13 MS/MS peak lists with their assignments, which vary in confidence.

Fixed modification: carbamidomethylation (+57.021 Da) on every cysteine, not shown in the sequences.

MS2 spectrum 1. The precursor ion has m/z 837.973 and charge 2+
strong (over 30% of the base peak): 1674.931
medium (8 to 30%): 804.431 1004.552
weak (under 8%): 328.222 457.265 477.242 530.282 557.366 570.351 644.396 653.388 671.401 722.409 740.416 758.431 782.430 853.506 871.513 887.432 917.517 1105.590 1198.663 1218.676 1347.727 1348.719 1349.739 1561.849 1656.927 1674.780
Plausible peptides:
* IK(+86.04)ELTSICSPIISK, probability 0.90
Molecular formula: C74H131N17O24S
Theoretical neutral mass: 1673.9274 Da
Matched intensity: 88%
Organism: Mus musculus
Ions assigned:
328.222 b2
457.265 b3
557.366 y5
570.351 b4
644.396 y6
653.388 b5-18
671.401 b5
740.416 b6-18
758.431 b6
804.431 y7
853.506 b7-18
871.513 b7
917.517 y8
1004.552 y9
1105.590 y10
1218.676 y11
1347.727 y12
1561.849 y13
1674.931 parent

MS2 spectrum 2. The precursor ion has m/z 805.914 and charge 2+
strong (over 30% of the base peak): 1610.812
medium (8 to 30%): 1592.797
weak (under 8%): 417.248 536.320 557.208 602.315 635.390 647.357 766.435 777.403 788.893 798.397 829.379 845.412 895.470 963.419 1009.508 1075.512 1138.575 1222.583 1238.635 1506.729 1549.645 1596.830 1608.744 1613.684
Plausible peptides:
* TGTLTQNEMVFK(+86.04)R, probability 0.40
* none of these, probability 0.60
Ions assigned:
536.320 y3
602.315 b6
635.390 y4
766.435 y5
845.412 b8
895.470 y6
1009.508 y7
1075.512 b10
1222.583 b11
1238.635 y9

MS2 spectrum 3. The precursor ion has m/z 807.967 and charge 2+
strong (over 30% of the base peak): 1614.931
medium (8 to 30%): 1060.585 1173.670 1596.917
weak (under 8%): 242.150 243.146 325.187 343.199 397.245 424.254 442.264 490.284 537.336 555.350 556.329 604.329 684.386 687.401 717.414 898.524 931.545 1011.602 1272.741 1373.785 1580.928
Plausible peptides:
* LQTVLEK(+86.04)INETLK, probability 0.90
Molecular formula: C72H127N17O24
Theoretical neutral mass: 1613.9240 Da
Matched intensity: 89%
Organism: Mus musculus
Ions assigned:
242.150 b2
325.187 b3-18
343.199 b3
424.254 b4-18
442.264 b4
490.284 y4
537.336 b5-18
555.350 b5
604.329 y5
684.386 b6
687.401 y11^2
717.414 y6
898.524 b7
931.545 y7
1011.602 b8
1060.585 y8
1173.670 y9
1272.741 y10
1373.785 y11
1614.931 parent

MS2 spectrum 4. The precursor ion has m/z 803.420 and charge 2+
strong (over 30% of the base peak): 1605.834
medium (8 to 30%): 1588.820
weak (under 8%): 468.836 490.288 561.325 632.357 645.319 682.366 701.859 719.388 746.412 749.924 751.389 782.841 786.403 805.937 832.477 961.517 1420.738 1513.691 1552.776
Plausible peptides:
* GQGSTK(+86.04)ELSAATLEK, probability 0.40
* none of these, probability 0.60
Ions assigned:
490.288 y4
561.325 y5
632.357 y6
645.319 b6
682.366 y12^2
719.388 y7
832.477 y8
961.517 y9
1420.738 y13
1605.834 parent

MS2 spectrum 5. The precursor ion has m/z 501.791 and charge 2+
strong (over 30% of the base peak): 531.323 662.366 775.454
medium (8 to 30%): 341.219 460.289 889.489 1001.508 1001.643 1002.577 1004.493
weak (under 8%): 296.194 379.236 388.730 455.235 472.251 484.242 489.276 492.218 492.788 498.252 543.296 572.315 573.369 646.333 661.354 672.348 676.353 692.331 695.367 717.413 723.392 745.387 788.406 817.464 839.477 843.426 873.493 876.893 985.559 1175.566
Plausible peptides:
* LNIMAAK(+86.04)R, probability 0.90
Molecular formula: C43H79N13O12S
Theoretical neutral mass: 1001.5692 Da
Matched intensity: 69%
Organism: Mus musculus
Ions assigned:
341.219 b3
455.235 b4-17
460.289 y3
472.251 b4
492.788 parent-18^2
531.323 y4
543.296 b5
662.366 y5
775.454 y6
889.489 y7
1002.577 parent

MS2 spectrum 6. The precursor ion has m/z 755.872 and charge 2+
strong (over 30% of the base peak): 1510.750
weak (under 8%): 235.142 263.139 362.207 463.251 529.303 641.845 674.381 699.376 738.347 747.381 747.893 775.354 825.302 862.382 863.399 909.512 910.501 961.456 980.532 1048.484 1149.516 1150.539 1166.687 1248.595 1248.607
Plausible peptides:
* YVVTSVSW(+31.99)WSHK, probability 0.20
* YVVTSVSWW(+31.99)SHK, probability 0.20
* none of these, probability 0.60
The fragments leave the site open.
Ions assigned under the best match:
235.142 a2
263.139 b2
362.207 b3
463.251 b4
775.354 y5
862.382 y6
961.456 y7
1048.484 y8
1149.516 y9
1248.595 y10

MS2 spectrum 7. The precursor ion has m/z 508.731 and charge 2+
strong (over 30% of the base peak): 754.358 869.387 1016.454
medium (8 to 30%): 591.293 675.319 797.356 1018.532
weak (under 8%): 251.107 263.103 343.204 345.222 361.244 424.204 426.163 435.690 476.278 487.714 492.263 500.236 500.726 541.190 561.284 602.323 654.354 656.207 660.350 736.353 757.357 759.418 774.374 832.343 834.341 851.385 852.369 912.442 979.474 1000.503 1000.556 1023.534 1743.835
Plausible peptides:
* FDYDDK(+86.04)K, probability 0.80
* FDYDDKK(+86.04), probability 0.10
The fragments leave the site open.
Organism: Mus musculus
Ions assigned under the best match:
263.103 b2
361.244 y2
426.163 b3
476.278 y3
541.190 b4
591.293 y4
736.353 y5-18
754.358 y5
851.385 y6-18
852.369 y6-17
869.387 y6
1016.454 parent

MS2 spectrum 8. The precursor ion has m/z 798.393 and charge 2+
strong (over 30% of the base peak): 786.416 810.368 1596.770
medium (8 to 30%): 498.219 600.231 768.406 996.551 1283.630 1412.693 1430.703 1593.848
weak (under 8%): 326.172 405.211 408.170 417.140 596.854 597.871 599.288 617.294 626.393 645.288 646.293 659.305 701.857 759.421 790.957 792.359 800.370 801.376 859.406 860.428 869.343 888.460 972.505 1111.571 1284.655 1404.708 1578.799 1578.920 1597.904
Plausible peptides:
* YHGK(+86.04)TIPIDGDFF, probability 0.40
* none of these, probability 0.60
Ions assigned:
326.172 internal PID
498.219 internal PIDGD
600.231 y5
645.288 internal PIDGDF
768.406 b6-18
786.416 b6
792.359 y7-18
810.368 y7
996.551 b8
1111.571 b9
1283.630 b11
1412.693 b12-18
1430.703 b12

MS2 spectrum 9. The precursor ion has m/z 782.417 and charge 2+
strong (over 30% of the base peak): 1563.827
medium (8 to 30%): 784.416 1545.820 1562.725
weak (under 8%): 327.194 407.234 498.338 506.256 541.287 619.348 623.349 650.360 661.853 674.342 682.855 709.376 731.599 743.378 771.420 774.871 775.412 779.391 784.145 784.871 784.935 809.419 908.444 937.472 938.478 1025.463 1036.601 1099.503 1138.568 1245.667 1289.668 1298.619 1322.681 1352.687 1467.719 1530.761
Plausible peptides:
* LQTLK(+72.02)EELDFQK, probability 0.35
* none of these, probability 0.65
Ions assigned:
650.360 y5
661.853 y10^2
709.376 b11^2
779.391 y6
908.444 y7
1289.668 b10
1322.681 y10

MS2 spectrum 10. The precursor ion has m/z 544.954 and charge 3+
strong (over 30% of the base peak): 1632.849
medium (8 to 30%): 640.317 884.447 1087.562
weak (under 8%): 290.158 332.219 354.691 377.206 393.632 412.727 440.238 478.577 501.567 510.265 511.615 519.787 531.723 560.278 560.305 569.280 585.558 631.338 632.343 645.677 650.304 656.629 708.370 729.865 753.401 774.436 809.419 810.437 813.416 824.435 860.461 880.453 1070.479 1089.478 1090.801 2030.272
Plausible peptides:
* HNK(+86.04)ELTALAEQHR, probability 0.85
* none of these, probability 0.15
Molecular formula: C69H113N23O23
Theoretical neutral mass: 1631.8380 Da
Matched intensity: 68%
Organism: Mus musculus
Ions assigned:
354.691 b5^2
377.206 y6^2
412.727 y7^2
440.238 y3
519.787 y9^2
569.280 y4
640.317 y5
708.370 b5
729.865 b12^2
753.401 y6
809.419 b6
824.435 y7
880.453 b7
1632.849 parent

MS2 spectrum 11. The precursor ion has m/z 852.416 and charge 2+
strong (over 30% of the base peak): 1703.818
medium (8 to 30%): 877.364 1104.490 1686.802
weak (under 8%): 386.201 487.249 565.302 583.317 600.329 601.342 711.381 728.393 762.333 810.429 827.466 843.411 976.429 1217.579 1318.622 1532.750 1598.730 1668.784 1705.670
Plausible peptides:
* NGK(+86.04)TIQVDNTDAEGR, probability 0.90
Molecular formula: C68H114N22O29
Theoretical neutral mass: 1702.8122 Da
Matched intensity: 89%
Organism: Mus musculus
Ions assigned:
386.201 b3
487.249 b4
600.329 b5
728.393 b6
762.333 y7
810.429 b7-17
827.466 b7
843.411 parent-18^2
877.364 y8
976.429 y9
1104.490 y10
1217.579 y11
1318.622 y12
1532.750 y13
1703.818 parent

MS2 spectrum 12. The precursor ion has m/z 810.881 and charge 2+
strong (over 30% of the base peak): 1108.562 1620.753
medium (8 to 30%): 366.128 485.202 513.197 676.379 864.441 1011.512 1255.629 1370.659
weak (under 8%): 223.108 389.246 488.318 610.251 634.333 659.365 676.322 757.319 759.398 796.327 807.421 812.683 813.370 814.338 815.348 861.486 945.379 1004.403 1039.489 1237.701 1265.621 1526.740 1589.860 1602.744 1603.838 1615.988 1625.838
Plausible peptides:
* SYDFPFGMGMVK(+86.04)R, probability 0.90
Molecular formula: C74H109N17O20S2
Theoretical neutral mass: 1619.7476 Da
Matched intensity: 91%
Organism: Mus musculus
Ions assigned:
223.108 a2
366.128 b3
389.246 y2
485.202 a4
488.318 y3
513.197 b4
610.251 b5
676.379 y5
757.319 b6
796.327 b7-18
807.421 y6
814.338 b7
815.348 b7 isotope
864.441 y7
945.379 b8
1011.512 y8
1108.562 y9
1255.629 y10
1370.659 y11
1620.753 parent

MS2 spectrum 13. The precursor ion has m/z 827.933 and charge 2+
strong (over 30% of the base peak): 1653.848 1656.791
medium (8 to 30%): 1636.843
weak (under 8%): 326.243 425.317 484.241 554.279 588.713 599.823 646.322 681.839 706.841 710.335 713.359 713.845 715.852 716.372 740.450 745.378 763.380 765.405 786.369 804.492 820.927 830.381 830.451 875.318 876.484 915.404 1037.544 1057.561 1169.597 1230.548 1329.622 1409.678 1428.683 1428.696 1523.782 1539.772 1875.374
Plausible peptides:
* LLVVDK(+72.02)ETDEFFK, probability 0.40
* none of these, probability 0.60
Ions assigned:
326.243 b3
425.317 b4
740.450 b6
786.369 y6
915.404 y7
1230.548 y9
1329.622 y10
1428.683 y11
1523.782 y12-18

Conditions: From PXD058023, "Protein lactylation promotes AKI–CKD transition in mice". Organism(s): Mus musculus. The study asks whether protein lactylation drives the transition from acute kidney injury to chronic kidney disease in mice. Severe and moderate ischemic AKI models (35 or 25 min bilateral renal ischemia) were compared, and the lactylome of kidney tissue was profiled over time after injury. Protein digestion was performed with trypsin. Tandem mass spectra were obtained on timsTOF Pro. These are deconvoluted peaks, so an ion of higher charge, the precursor included, can appear at its 1+ m/z.